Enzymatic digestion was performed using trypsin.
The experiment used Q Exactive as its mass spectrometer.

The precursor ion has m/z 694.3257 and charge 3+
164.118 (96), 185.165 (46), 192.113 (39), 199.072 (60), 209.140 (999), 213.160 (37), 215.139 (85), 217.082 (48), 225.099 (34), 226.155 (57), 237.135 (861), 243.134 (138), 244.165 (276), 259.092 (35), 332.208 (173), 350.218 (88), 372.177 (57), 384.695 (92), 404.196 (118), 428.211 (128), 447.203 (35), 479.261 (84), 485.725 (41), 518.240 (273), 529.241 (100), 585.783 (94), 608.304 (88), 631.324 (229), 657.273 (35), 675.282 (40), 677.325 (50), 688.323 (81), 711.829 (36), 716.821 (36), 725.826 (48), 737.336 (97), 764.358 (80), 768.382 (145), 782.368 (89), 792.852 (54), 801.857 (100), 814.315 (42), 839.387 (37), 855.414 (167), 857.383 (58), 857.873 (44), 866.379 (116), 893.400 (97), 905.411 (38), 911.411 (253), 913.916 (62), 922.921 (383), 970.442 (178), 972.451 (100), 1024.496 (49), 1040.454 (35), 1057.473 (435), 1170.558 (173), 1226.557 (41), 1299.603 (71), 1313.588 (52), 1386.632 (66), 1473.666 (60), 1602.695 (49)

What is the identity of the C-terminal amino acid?
It is lysine (K).

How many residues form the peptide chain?
The peptide has 18 residues.

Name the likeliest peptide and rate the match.
HVLEESSELSDSHINC[Carbamidomethyl]PK
Estimated probability: 99%

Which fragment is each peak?
185.165 → int VL-CO
199.072 → int ES-H2O
209.140 → a2+
213.160 → int VL
215.139 → int LE-CO
217.082 → int ES
225.099 → int SH
226.155 → y2-H2O+
237.135 → b2+
243.134 → int LE
244.165 → y2+
259.092 → int EE
332.208 → b3-H2O+
350.218 → b3+
372.177 → int LEE
384.695 → y6++
404.196 → y3+
428.211 → y7++
447.203 → b8-H2O++
479.261 → b4+
485.725 → y8++
518.240 → y4+
529.241 → y9++
585.783 → y10++
608.304 → b5+
631.324 → y5+
677.325 → b6-H2O+
688.323 → parent-H2O+++
716.821 → b13-H2O++
725.826 → b13++
737.336 → y13++
764.358 → b7-H2O+
768.382 → y6+
782.368 → b7+
792.852 → y14-H2O++
801.857 → y14++
839.387 → b15++
855.414 → y7+
857.873 → y15-NH3++
866.379 → y15++
893.400 → b8-H2O+
911.411 → b8+
913.916 → y16-H2O++
922.921 → y16++
970.442 → y8+
972.451 → y17++
1024.496 → b9+
1040.454 → y9-NH3+
1057.473 → y9+
1170.558 → y10+
1226.557 → b11+
1299.603 → y11+
1313.588 → b12+
1386.632 → y12+
1473.666 → y13+
1602.695 → y14+

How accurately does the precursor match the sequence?
With a calculated m/z of 694.3250, the error comes to +1.0 ppm.

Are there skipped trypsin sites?
Count: 0.

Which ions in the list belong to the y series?
y2, y3, y4, y5, y6, y7, y8, y9, y10, y11, y12, y13, y14, y15, y16 and y17.